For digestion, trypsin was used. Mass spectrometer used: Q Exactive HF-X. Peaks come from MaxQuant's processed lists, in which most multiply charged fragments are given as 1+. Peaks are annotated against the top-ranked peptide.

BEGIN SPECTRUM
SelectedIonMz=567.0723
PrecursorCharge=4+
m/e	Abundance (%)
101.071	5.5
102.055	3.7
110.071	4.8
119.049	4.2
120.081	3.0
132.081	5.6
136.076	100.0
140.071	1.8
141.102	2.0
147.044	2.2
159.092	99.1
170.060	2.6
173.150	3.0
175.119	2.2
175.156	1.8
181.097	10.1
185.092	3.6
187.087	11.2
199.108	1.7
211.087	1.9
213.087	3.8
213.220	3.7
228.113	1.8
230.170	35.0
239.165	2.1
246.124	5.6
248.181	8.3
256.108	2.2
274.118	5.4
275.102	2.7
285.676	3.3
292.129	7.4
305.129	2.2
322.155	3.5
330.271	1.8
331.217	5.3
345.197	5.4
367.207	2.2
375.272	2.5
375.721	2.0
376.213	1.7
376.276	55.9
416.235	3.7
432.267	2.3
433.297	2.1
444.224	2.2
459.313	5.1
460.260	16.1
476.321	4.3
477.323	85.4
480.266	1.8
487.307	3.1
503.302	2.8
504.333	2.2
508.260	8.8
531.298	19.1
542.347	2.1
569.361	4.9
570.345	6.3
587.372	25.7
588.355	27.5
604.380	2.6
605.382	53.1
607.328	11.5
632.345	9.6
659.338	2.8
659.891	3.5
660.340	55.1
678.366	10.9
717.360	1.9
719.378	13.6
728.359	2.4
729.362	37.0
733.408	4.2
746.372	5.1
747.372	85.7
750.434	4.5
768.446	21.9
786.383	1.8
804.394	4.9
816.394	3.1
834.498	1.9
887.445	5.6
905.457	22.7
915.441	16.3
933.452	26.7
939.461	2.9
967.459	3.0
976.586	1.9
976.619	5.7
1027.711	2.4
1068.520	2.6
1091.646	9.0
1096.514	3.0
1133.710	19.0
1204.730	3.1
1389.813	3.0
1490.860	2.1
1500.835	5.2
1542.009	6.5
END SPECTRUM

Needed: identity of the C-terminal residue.
K, that is, lysine.

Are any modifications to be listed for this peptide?
Yes: a TMT 6/10/11-plex tag on the N-terminus, a TMT 6/10/11-plex tag on K12 and a TMT 6/10/11-plex tag on K14.

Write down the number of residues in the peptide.
Its length is 14 residues.

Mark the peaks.
y1 = 376.276, y4 = 976.619, y5 = 1091.646, y6 = 1204.730, y7^2 = 659.891, y8 = 1389.813, y9 = 1490.860, b1 = 345.197, b2 = 508.260, b3 = 607.328, b4 = 678.366, a2 = 480.266, imm(Q) = 101.071, imm(Y) = 136.076, tag ion = 230.170

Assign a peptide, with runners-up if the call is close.
(+229.16)-DYVAPTANLDQK(+229.16)DK(+229.16) (prob. 99%)

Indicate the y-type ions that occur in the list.
y1, y4, y5, y6, y7, y8 and y9.

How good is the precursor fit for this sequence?
theoretical_mz=567.0728; error=-0.9 ppm.

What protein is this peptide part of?
Staphylococcal nuclease domain-containing protein 1 (SND1, Q7KZF4), residues 328 to 341.

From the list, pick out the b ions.
b1, b2, b3 and b4.